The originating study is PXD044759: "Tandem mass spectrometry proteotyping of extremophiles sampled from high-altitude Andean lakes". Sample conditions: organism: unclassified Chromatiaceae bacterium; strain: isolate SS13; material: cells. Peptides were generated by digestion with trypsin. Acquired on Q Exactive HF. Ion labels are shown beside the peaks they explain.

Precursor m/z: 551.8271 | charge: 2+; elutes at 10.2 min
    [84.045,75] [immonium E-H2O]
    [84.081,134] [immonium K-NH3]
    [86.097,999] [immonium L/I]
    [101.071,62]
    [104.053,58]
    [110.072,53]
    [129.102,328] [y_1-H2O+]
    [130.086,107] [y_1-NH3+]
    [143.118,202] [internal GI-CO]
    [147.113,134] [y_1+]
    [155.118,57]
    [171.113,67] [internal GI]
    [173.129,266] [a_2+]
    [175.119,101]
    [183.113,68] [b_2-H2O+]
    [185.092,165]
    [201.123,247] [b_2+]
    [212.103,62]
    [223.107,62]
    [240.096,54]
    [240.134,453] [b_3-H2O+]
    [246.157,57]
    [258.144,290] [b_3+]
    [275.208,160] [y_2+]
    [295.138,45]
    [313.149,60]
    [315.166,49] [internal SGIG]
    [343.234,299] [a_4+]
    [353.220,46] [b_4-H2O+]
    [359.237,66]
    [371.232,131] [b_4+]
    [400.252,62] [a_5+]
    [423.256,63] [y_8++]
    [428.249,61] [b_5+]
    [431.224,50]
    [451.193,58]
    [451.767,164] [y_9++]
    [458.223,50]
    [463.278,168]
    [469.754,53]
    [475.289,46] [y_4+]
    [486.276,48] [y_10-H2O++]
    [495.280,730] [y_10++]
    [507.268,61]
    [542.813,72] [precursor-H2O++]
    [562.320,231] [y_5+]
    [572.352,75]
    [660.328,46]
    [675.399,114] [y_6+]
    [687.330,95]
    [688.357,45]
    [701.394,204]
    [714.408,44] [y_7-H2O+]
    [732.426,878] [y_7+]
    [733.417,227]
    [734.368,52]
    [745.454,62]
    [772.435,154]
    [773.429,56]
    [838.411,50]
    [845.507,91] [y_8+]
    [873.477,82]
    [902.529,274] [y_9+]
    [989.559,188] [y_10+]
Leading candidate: LSGIGLSAEKK
Certainty: high
Theoretical neutral mass: 1101.6394 Da
Precursor mass error: +0.2 ppm
Bond coverage: 9 of 10
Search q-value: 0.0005
Order taken from the database: A8-E9